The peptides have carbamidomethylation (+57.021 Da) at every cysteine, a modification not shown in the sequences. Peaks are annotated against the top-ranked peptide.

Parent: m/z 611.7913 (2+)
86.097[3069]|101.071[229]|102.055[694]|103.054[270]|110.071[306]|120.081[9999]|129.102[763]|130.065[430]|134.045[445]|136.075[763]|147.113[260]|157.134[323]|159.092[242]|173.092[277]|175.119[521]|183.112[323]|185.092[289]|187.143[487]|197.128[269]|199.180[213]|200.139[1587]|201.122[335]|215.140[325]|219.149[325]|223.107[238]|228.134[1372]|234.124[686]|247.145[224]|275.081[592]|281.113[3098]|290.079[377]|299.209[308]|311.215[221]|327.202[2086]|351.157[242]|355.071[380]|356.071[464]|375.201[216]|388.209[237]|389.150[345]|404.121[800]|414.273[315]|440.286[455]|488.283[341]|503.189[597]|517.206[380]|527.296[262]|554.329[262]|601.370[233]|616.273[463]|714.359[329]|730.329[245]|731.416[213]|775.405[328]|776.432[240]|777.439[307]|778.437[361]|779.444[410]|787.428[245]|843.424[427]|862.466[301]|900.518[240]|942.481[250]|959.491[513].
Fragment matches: 134.05 (y1); 281.11 (y2); 228.13 (b2); 327.20 (b3); 440.29 (b4); 554.33 (b5); 714.36 (b6); 200.14 (a2); 299.21 (a3); 219.15 (int(VF-CO)); 247.15 (int(VF)); 275.08 (int(NC)); 290.08 (int(CE)); 389.15 (int(CEV)); 404.12 (int(NCE)); 503.19 (int(NCEV)); 517.21 (int(INCE)); 86.10 (imm. L/I); 102.06 (imm. E); 120.08 (imm. F)
Call: NLVINCEVFD
Reliability: 99%
Precursor error: -1.6 ppm
Share of listed intensity explained: 65%
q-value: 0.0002
Species: Homo sapiens
Residues whose order the peaks leave open: N1-L2, E7-V8

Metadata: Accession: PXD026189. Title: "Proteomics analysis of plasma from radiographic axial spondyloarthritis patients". Taxonomy: Homo sapiens. Conditions of this sample: material: depleted plasma; treatment: adalimumab; clinical group: axial spondyloarthritis, non-responder. Digestion: trypsin. Spectrometer: Q Exactive HF.